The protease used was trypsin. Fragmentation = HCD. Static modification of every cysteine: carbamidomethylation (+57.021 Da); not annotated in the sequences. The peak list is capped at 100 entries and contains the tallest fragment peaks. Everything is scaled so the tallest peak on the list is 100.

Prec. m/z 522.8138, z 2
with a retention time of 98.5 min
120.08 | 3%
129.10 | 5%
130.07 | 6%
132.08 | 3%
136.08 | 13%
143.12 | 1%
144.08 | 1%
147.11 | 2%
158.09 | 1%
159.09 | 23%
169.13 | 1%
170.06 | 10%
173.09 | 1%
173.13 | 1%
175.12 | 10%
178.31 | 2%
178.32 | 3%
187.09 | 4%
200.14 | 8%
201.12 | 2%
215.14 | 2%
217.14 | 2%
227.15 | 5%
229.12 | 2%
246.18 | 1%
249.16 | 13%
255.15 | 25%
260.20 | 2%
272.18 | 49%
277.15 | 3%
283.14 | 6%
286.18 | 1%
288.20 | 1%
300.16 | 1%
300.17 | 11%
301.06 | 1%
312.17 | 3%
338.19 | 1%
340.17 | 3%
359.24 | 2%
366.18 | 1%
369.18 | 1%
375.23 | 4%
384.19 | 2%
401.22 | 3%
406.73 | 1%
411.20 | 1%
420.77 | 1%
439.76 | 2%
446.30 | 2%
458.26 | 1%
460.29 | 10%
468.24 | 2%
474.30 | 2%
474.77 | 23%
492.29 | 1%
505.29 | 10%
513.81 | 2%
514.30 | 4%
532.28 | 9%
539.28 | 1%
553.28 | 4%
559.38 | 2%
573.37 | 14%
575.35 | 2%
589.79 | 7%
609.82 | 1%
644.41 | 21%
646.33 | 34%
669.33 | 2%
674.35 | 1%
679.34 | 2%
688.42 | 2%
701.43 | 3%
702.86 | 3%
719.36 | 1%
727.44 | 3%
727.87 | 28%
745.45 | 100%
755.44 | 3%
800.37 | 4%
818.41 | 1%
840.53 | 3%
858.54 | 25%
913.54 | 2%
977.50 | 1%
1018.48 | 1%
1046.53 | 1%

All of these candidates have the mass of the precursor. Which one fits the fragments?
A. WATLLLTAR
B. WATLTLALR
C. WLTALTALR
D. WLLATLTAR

WLTALTALR, option C.

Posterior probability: 99%
Matched peaks:
m/z 158.09: y1-NH3
m/z 159.09: imm. W
m/z 173.09: internal TA
m/z 175.12: y1
m/z 215.14: internal LT
m/z 272.18: a2
m/z 286.18: internal LTA
m/z 288.20: y2
m/z 300.17: b2
m/z 359.24: y3
m/z 401.22: b3
m/z 420.77: y8-H2O²⁺
m/z 460.29: y4
m/z 513.81: precursor-H2O²⁺
m/z 514.30: precursor-NH3²⁺
m/z 573.37: y5
m/z 644.41: y6
m/z 727.44: y7-H2O
m/z 745.45: y7
m/z 840.53: y8-H2O
m/z 858.54: y8
Looks chimeric with: FYLRPHYQLEGLTVSLR [z=4] - y3 375.23, y4 474.30, y5 575.35, b7 977.50